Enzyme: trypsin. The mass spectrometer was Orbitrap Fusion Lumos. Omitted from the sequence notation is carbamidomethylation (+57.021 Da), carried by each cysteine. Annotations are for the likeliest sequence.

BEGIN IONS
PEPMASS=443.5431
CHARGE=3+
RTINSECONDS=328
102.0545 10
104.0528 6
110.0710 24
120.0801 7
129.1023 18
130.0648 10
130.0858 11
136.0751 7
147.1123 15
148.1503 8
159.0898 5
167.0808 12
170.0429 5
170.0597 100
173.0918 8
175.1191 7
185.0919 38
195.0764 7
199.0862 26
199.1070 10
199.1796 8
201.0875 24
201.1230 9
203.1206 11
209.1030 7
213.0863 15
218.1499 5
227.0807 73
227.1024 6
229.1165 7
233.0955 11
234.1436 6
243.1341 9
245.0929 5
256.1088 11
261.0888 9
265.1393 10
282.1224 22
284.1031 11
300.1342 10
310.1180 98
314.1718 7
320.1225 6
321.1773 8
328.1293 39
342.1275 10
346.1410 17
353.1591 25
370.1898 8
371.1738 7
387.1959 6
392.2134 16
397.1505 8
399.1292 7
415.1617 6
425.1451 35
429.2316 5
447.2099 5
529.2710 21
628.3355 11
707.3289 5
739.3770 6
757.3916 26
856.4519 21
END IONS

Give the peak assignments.
y1 +K: 147.11
y2 +S: 234.14
y3 +S: 321.18
y4 +A: 392.21
y5 +H: 529.27
y5^2: 265.14
y6 +V: 628.34
y7 +E: 757.39
y8 +V: 856.45
b2 +DP: 213.09
b3 +E: 342.13
y1-H2O: 129.10
y1-NH3: 130.09
y7-H2O: 739.38
y7-H2O^2: 370.19
b2-H2O: 195.08
a2: 185.09
E immonium: 102.05
M immonium: 104.05
H immonium: 110.07

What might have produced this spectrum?
1. DPEMVEVHASSK: secure, 99%

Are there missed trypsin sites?
No, none.